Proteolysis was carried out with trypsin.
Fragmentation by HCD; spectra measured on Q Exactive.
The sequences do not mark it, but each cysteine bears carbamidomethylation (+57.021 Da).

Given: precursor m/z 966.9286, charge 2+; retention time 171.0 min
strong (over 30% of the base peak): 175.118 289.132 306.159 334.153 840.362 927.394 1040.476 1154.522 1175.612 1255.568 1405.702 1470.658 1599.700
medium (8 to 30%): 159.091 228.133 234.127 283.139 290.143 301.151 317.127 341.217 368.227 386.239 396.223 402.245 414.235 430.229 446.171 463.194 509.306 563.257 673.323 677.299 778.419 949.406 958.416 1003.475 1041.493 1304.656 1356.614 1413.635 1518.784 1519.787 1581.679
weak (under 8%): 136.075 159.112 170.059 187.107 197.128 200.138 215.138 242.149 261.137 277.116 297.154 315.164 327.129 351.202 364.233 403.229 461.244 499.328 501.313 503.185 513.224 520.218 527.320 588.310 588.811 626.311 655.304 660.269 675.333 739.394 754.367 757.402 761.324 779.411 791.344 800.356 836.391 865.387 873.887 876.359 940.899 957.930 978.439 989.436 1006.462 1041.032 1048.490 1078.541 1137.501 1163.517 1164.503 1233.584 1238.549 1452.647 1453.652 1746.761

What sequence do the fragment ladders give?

Precursor neutral mass is 1931.843 Da (m/z 966.9286, charge state 2+).

y series from the C-terminal end, starting value H2O + H+ (19.018):
y1 175.118: +156.100 = R
y2 290.143: +115.025 = D
y3 403.229: +113.086 = L/I
y4 563.257: +160.028 = C(+57.02)
y5 677.299: +114.042 = N
y6 840.362: +163.063 = Y
y7 927.394: +87.032 = S
y8 1040.476: +113.082 = L/I
y9 1154.522: +114.046 = N
y10 1255.568: +101.046 = T
y11 1356.614: +101.046 = T
y12 1413.635: +57.021 = G
y13 1470.658: +57.023 = G
y14 1599.700: +129.042 = E
y15 1746.761: +147.061 = F
From the final y ion to the whole peptide (MH+): 186.09 = W

b series (read from the N-terminus; start 1.007, a proton):
b2 334.153: +333.146 = a gap that may be F + W (this step gives no order)
b3 463.194: +129.041 = E
b4 520.218: +57.024 = G
b? 1006.462: +486.244 = an unassigned stretch

Peptide matched to the spectrum: WFEGGTTNLSYNCLDR, computed mass 1931.847 Da. Note that the steps do not separate L from I.

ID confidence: 99%
Fragment assignments: 136.075 = imm(Y); 159.091 = imm(W); 175.118 = y1; 200.138 = internal NL-28; 228.133 = internal NL; 277.116 = internal FE; 290.143 = y2; 297.154 = internal NLS-18; 306.159 = a2; 315.164 = internal NLS; 334.153 = b2; 403.229 = y3; 430.229 = internal TTNL; 463.194 = b3; 520.218 = b4; 563.257 = y4; 660.269 = b6-18; 677.299 = y5; 761.324 = b7-18; 791.344 = y14-18(2+); 800.356 = y14(2+); 840.362 = y6; 873.887 = y15(2+); 927.394 = y7; 957.930 = p-18(2+); 958.416 = p-17(2+); 989.436 = b9-17; 1006.462 = b9; 1040.476 = y8; 1137.501 = y9-17; 1154.522 = y9; 1238.549 = b11-18; 1255.568 = y10; 1356.614 = y11; 1413.635 = y12; 1452.647 = y13-18; 1453.652 = y13-18 13C; 1470.658 = y13; 1581.679 = y14-18; 1599.700 = y14; 1746.761 = y15